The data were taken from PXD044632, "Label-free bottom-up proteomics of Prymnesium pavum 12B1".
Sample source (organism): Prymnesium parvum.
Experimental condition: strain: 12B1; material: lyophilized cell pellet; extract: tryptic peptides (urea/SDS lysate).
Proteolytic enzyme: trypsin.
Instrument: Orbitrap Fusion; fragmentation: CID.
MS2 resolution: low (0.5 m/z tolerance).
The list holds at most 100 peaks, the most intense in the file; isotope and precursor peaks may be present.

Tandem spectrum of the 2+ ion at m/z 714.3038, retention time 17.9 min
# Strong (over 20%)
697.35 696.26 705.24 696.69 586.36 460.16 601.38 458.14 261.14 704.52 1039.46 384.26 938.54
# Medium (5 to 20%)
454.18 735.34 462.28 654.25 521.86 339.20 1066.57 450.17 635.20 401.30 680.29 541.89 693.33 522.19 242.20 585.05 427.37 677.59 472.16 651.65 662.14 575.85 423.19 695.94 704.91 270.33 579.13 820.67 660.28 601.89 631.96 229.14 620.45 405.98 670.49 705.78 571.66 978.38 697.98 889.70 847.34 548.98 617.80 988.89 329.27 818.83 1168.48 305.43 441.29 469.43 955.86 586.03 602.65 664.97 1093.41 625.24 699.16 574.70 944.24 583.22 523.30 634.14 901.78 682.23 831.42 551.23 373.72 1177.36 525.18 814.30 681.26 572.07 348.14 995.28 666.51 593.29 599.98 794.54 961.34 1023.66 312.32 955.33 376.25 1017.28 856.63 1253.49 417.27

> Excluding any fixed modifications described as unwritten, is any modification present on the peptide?
No, none to report.

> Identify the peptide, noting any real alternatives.
STAETNMNETSSR
Confidence in the match: high, 99%
Could also be: n/a

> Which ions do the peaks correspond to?
450.17 → y4+
579.13 → y5+
693.33 → y6+
938.54 → y8+
1039.46 → y9+
1168.48 → y10+
620.45 → y11++
735.34 → b7+
978.38 → b9+
1253.49 → b12+
242.20 → b3-H2O+
472.16 → b5-H2O+
586.36 → b6-H2O+
831.42 → b8-H2O+
961.34 → b9-NH3+
462.28 → a5+
705.24 → precursor-H2O++